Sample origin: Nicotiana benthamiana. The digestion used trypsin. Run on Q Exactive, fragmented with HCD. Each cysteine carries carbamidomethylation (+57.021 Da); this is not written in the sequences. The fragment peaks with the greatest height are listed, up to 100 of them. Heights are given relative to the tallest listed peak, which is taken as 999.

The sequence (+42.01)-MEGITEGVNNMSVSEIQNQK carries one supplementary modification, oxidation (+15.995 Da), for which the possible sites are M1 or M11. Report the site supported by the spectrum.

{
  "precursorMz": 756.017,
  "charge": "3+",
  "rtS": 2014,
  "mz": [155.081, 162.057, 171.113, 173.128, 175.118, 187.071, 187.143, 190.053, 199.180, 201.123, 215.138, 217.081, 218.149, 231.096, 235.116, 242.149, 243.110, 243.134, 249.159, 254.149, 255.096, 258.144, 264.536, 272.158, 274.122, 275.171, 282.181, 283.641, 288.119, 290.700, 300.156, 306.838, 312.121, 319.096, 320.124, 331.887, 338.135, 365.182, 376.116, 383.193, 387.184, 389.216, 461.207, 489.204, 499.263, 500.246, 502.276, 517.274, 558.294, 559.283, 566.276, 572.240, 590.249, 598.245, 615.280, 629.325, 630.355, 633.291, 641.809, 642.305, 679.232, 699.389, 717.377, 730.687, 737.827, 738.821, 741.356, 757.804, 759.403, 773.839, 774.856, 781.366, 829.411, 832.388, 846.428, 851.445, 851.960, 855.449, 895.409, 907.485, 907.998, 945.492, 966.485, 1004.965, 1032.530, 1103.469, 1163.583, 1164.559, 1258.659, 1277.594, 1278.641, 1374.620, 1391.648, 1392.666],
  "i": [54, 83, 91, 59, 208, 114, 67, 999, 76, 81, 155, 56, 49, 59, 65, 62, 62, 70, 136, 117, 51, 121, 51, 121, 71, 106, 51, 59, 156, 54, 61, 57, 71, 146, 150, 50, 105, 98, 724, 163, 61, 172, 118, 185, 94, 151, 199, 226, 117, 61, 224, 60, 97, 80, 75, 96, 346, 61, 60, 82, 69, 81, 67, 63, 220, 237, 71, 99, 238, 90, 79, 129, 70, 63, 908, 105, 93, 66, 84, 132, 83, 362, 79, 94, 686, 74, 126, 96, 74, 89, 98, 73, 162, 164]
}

Agreement with b_1 at 190.053, b_3 at 376.116 and b_4 at 489.204 is found for M1 but not for M11. The modification is on M1: (+42.01)-M(+15.99)EGITEGVNNMSVSEIQNQK.

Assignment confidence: 99%
Explained peaks: a_1 at 162.057 | internal GI at 171.113 | internal EG at 187.071 | internal IT-CO at 187.143 | b_1 at 190.053 | internal IT at 215.138 | internal SE at 217.081 | internal TE at 231.096 | internal IQ at 242.149 | internal QN at 243.110 | internal EI at 243.134 | internal GIT-H2O at 254.149 | b_2-CH4SO at 255.096 | y_2-NH3 at 258.144 | internal GIT at 272.158 | y_2 at 275.171 | internal TEG at 288.119 | internal EGI at 300.156 | b_3-CH4SO at 312.121 | b_2 at 319.096 | b_3 at 376.116 | internal TEGV at 387.184 | y_3 at 389.216 | a_4 at 461.207 | b_4 at 489.204 | y_4-H2O at 499.263 | y_4-NH3 at 500.246 | y_4 at 517.274 | b_5-H2O at 572.240 | b_5 at 590.249 | y_5 at 630.355 | y_6 at 759.403 | y_7-NH3 at 829.411 | y_7 at 846.428 | y_8 at 945.492 | y_9 at 1032.530 | b_10 at 1103.469 | y_10 at 1163.583 | y_12-NH3 at 1374.620 | y_12 at 1391.648